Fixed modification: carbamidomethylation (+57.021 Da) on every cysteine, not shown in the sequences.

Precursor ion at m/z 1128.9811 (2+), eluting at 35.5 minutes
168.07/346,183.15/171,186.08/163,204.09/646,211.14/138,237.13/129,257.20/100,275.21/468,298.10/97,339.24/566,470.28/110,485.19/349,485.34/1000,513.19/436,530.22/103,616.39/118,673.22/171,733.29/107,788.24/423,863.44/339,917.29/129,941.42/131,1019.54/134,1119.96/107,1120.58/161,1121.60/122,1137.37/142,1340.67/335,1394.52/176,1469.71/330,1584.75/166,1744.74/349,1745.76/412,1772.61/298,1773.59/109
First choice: GGTCHCDEGYTGVSCMPLKK, probability 99%
Chemical formula: C91H145N27O32S4
Calculated mass: 2255.9432 Da
Cleavages seen: 11 of 19
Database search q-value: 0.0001
Observed mass: 2255.948 Da
Ions assigned:
168.07/346 <n/a>,183.15/171 <internal PL-CO>,186.08/163 <n/a>,204.09/646 <n/a>,211.14/138 <internal PL>,237.13/129 <n/a>,257.20/100 <y2-H2O+>,275.21/468 <y2+>,298.10/97 <internal CH>,339.24/566 <internal PLK>,470.28/110 <internal MPLK>,485.19/349 <a5+>,485.34/1000 <y4+>,513.19/436 <b5+>,530.22/103 <n/a>,616.39/118 <y5+>,673.22/171 <b6+>,733.29/107 <n/a>,788.24/423 <b7+>,863.44/339 <y7+>,917.29/129 <b8+>,941.42/131 <y16++>,1019.54/134 <y9+>,1119.96/107 <n/a>,1120.58/161 <y10+>,1121.60/122 <n/a>,1137.37/142 <b10+>,1340.67/335 <y12+>,1394.52/176 <b13+>,1469.71/330 <y13+>,1584.75/166 <y14+>,1744.74/349 <n/a>,1745.76/412 <n/a>,1772.61/298 <b16+>,1773.59/109 <n/a>

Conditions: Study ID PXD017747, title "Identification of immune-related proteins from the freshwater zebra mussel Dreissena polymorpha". In terms of species, the sample is from Dreissena polymorpha. Protein cleavage by trypsin. The instrument used was Q Exactive HF.